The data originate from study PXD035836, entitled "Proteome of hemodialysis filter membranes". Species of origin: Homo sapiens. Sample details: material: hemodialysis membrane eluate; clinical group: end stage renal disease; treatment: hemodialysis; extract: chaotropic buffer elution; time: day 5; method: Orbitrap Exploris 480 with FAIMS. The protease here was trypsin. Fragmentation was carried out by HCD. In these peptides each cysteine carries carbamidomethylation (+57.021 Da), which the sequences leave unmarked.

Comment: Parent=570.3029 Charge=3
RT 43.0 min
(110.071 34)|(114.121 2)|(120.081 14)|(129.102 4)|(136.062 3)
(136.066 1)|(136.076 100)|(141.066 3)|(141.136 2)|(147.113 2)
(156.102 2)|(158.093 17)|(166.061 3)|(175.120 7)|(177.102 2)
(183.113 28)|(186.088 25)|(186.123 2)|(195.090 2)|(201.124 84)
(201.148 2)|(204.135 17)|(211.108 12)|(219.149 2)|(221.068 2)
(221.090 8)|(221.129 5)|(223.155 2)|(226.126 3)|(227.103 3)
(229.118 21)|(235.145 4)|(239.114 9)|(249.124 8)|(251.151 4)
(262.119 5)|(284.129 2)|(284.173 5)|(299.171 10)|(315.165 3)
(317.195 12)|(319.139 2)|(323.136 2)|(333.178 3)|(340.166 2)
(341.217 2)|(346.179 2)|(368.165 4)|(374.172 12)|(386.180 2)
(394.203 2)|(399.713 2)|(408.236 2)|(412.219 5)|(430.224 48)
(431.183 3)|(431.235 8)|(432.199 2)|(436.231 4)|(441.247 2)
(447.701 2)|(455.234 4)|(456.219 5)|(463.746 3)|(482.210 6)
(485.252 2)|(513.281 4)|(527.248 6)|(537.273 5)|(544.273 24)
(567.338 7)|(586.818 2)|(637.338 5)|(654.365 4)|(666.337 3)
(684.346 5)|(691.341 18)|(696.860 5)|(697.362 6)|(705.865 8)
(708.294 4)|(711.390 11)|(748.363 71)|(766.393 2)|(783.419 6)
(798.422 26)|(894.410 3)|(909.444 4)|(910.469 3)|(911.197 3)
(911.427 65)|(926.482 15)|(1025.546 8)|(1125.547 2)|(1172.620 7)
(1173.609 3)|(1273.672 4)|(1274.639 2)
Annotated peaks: 175.120 [y1 +R] | 317.195 [y3 +AA] | 567.338 [y5 +HL] | 284.173 [y5^2+] | 654.365 [y6 +S] | 711.390 [y7 +G] | 798.422 [y8 +S] | 399.713 [y8^2+] | 926.482 [y9 +Q] | 463.746 [y9^2+] | 1025.546 [y10 +V] | 513.281 [y10^2+] | 1172.620 [y11 +F] | 586.818 [y11^2+] | 1273.672 [y12 +T] | 637.338 [y12^2+] | 705.865 [y13^2+ +H] | 186.088 [b2 +NA] | 299.171 [b3 +I] | 436.231 [b4 +H] | 537.273 [b5 +T] | 684.346 [b6 +F] | 783.419 [b7 +V] | 696.860 [b13^2+] | 909.444 [y9-NH3] | 455.234 [y9-NH3^2+] | 697.362 [y13-NH3^2+] | 666.337 [b6-H2O] | 766.393 [b7-NH3] | 1125.547 [b11-NH3] | 158.093 [a2] | 408.236 [a4] | 315.165 [internal-VQS] | 386.180 [internal-HTF] | 485.252 [internal-HTFV] | 110.071 [immonium H] | 120.081 [immonium F]
Best candidate: NAIHTFVQSGSHLAAR (confidence 0.99)
Modified residues: none; Matched intensity: 30%; Bonds covered: 12 of 15; Source protein: Catalase (CAT, P04040); Neutral mass: 1707.887 Da; Residues whose order the peaks leave open: N1-A2, H12-L13